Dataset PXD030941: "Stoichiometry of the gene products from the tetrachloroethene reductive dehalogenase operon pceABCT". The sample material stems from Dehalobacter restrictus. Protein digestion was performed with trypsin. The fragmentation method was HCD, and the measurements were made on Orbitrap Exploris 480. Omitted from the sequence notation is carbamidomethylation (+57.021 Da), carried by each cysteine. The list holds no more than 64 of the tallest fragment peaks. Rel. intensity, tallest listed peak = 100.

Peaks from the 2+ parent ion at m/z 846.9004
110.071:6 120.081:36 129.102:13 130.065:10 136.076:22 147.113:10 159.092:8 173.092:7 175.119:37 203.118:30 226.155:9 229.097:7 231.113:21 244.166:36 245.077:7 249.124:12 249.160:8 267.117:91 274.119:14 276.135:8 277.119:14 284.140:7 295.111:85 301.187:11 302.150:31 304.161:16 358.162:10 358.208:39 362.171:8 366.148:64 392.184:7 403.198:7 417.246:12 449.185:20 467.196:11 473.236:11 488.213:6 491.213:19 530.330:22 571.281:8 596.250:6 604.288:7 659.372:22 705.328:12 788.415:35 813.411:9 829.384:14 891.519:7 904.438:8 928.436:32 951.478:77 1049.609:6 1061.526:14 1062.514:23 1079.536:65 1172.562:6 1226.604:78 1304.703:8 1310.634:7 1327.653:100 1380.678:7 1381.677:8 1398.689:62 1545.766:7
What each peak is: 175.119 = y1 +R | 304.161 = y2 +E | 417.246 = y3 +I | 530.330 = y4 +L | 659.372 = y5 +E | 788.415 = y6 +E | 951.478 = y7 +Y | 1079.536 = y8 +Q | 1226.604 = y9 +F | 1327.653 = y10 +T | 1398.689 = y11 +A | 1545.766 = y12 +F | 295.111 = b2 +M(ox)F | 366.148 = b3 +A | 467.196 = b4 +T | 1061.526 = y8-H2O | 1062.514 = y8-NH3 | 1310.634 = y10-NH3 | 1380.678 = y11-H2O | 231.113 = b2-CH4SO | 302.150 = b3-CH4SO | 403.198 = b4-CH4SO | 449.185 = b4-H2O | 596.250 = b5-H2O | 267.117 = a2 | 173.092 = int. AT | 249.124 = int. TF | 276.135 = int. FQ | 120.081 = immonium F | 136.076 = immonium Y | 1381.677 = y11-H2O isotope
Top hit: M(ox)FATFQYEELIER [0.99]
Mods: oxidation on M1 | Elemental formula: C77H113N17O24S | Error: -0.2 ppm | Backbone bonds with an ion: 12 of 12 | Precursor neutral mass: 1691.786 Da